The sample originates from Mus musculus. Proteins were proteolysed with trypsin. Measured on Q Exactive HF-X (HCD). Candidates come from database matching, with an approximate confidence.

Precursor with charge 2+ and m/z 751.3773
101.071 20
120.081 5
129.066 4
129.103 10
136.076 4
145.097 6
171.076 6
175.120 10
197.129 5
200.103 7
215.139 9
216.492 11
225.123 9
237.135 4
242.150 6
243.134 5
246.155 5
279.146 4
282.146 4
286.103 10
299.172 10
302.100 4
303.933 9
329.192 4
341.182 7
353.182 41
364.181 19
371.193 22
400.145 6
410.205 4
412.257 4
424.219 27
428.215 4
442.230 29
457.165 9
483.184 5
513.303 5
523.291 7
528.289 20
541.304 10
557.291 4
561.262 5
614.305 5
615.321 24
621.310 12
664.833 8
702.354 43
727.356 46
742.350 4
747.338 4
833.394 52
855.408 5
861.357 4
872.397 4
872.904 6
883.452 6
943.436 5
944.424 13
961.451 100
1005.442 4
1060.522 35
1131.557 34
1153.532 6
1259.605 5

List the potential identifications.
ELQAVQMSSPNAAR
Posterior probability: 0.99

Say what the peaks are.
961.451 is y9, 833.394 is y8, 702.354 is y7, 353.182 is b3-H2O, 1060.522 is y10, 1131.557 is y11, 442.230 is b4, 424.219 is b4-H2O, 615.321 is y6, 371.193 is b3, 528.289 is y5, 101.071 is imm Q, 944.424 is y9-NH3, 621.310 is y12-H2O++, 175.120 is y1, 299.172 is int QAV, 215.139 is a2, 225.123 is b2-H2O, 523.291 is b5-H2O, 200.103 is int QA, 242.150 is int LQ, 943.436 is y9-H2O, 243.134 is b2, 246.155 is y2, 412.257 is int LQAV

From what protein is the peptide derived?
Galactoside alpha-(1,2)-fucosyltransferase 2 (Fut2, Q9JL27), residues 42 to 55.

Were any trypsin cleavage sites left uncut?
Zero missed sites.

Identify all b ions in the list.
b2, b3 and b4.